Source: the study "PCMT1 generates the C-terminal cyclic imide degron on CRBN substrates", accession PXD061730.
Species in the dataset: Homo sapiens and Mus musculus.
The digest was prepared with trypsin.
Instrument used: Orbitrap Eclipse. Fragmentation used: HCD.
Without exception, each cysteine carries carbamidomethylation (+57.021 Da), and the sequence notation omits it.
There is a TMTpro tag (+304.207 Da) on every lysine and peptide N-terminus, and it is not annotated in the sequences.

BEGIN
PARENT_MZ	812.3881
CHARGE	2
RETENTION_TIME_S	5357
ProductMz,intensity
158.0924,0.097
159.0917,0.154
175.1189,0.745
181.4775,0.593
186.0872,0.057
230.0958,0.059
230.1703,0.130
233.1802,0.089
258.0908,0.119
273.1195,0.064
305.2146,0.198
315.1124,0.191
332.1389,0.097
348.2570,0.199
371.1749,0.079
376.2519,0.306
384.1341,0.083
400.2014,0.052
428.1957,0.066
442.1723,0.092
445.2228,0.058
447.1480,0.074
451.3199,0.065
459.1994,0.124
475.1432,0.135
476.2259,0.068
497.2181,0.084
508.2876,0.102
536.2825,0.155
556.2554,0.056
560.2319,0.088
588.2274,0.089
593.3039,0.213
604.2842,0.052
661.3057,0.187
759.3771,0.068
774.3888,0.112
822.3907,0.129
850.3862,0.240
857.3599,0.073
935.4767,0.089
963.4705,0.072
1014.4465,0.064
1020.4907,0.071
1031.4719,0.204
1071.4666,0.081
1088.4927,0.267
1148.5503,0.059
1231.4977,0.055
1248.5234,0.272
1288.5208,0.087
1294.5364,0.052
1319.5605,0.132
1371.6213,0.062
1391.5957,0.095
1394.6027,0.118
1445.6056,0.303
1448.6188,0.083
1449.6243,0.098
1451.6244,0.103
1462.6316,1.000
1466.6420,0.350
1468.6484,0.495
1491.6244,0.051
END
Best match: ACGPCIGQWDR (confidence 99%)
Elemental formula: C62[13C]7H107N19[15N]2O20S2
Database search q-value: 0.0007
Measured neutral mass: 1622.762 Da
Termini: one end was not made by the enzyme
Residues whose order the peaks leave open: P4-C5, W9-D10
Fragment matches: 158.0924 [y1-NH3], 159.0917 [immonium W], 175.1189 [y1], 273.1195 [y2-NH3], 305.2146 [whole tag], 315.1124 [internal CGP], 348.2570 [a1], 371.1749 [internal PCI], 376.2519 [b1], 428.1957 [internal GPCI], 459.1994 [y3-NH3], 475.1432 [internal CGPC], 476.2259 [y3], 508.2876 [a2], 536.2825 [b2], 556.2554 [internal PCIGQ], 593.3039 [b3], 604.2842 [y4], 661.3057 [y5], 774.3888 [y6], 822.3907 [a5], 850.3862 [b5], 935.4767 [a6], 963.4705 [b6], 1014.4465 [y8-NH3], 1020.4907 [b7], 1031.4719 [y8], 1071.4666 [y9-NH3], 1088.4927 [y9], 1148.5503 [b8], 1231.4977 [y10-NH3], 1248.5234 [y10]